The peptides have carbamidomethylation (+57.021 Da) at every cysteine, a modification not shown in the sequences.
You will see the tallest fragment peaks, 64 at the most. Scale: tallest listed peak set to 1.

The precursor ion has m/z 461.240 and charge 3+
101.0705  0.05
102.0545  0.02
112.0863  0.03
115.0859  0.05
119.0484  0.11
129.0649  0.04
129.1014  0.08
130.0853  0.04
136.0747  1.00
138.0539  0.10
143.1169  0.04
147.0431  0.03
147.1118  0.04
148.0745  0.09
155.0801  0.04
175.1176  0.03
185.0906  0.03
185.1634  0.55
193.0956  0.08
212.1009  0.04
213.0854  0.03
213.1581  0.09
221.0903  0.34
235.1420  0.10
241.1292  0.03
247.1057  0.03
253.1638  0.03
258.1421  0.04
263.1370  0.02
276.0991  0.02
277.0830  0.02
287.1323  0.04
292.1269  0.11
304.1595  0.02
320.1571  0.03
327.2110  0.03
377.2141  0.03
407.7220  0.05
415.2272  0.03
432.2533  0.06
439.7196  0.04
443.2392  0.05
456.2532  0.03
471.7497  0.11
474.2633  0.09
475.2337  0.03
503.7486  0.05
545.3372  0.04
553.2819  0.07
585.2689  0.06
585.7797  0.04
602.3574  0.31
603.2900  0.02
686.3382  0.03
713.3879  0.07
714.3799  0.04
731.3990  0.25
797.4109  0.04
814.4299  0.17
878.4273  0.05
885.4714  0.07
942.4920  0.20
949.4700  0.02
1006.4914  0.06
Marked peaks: {"147.1118": "y1 +K", "432.2533": "y3 +RE", "545.3372": "y4 +L", "602.3574": "y5 +G", "731.3990": "y6 +E", "878.4273": "y7 +M[Oxidation]", "439.7196": "y7 2+", "949.4700": "y8 +A", "475.2337": "y8 2+", "1006.4914": "y9 +G", "503.7486": "y9 2+", "213.1581": "b2 +IV", "129.1014": "y1-H2O", "130.0853": "y1-NH3", "258.1421": "y2-H2O", "713.3879": "y6-H2O", "814.4299": "y7-CH4SO", "407.7220": "y7-CH4SO 2+", "885.4714": "y8-CH4SO", "443.2392": "y8-CH4SO 2+", "942.4920": "y9-CH4SO", "471.7497": "y9-CH4SO 2+", "415.2272": "b4-H2O", "185.1634": "a2", "101.0705": "internal GA-CO", "129.0649": "internal GA", "193.0956": "internal YG-CO", "221.0903": "internal YG", "235.1420": "internal VY-CO", "263.1370": "internal VY", "276.0991": "internal GAM[Oxidation]", "277.0830": "internal M[Oxidation]E", "292.1269": "internal YGA", "320.1571": "internal VYG", "327.2110": "internal GLR", "456.2532": "internal EGLR", "102.0545": "E immonium", "112.0863": "R-NH3 immonium", "136.0747": "Y immonium"}
ID: IVYGAM[Oxidation]EGLREK
Confidence: firm
Modifications: oxidation on M6
Chemical formula: C60H100N16O19S
Backbone bonds with an ion: 9 of 11
Protein's organism: Streptomyces coelicolor
Residues whose order the peaks leave open: I1-V2, R10-E11

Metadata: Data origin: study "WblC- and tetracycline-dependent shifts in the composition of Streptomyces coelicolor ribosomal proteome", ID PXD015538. The specimen is from Streptomyces coelicolor A3(2). Experimental condition: strain: A3(2); material: 70S ribosome fraction; genotype: wild type; treatment: untreated. The protease here was trypsin. Instrument: Q Exactive; fragmentation: HCD.